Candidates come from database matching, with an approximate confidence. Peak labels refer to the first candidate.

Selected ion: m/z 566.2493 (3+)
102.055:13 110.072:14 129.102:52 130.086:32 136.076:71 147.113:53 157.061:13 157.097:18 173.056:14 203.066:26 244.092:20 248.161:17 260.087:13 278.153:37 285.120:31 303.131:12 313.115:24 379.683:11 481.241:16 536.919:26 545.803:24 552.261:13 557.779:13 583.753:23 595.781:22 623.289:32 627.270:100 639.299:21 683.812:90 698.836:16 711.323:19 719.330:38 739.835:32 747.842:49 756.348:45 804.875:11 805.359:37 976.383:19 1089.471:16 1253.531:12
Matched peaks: 147.113 = y1; 278.153 = y2; 583.753 = y9++; 1253.531 = y10; 627.270 = y10++; 683.812 = y11++; 719.330 = y12++; 747.842 = y13++; 805.359 = y14++; 203.066 = b2; 260.087 = b3; 129.102 = y1-H2O; 130.086 = y1-NH3; 313.115 = b4-H2O; 173.056 = int(N[Deamidated]G); 244.092 = int(N[Deamidated]GA); 102.055 = imm. E
Possible identities:
#1 SN[Deamidated]GALSSEEREEEMK: 0.98
Elemental formula: C66H109N19O31S | Intensity explained: 55% | Bonds covered: 8 of 14 | From protein: ELKS/Rab6-interacting/CAST family member 1 (Erc1, Q99MI1) | Measured neutral mass: 1695.726 Da | Residues whose order the peaks leave open: S7-E13

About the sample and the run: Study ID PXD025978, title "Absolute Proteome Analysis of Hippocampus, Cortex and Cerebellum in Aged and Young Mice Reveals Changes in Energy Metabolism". Sample: Mus musculus. Sample conditions: strain: C57BL/10J; extract: SDS lysate, MED FASP LysC and trypsin digest. Proteolytic enzyme: trypsin. The mass spectrometer used was Q Exactive HF, with HCD as the fragmentation method.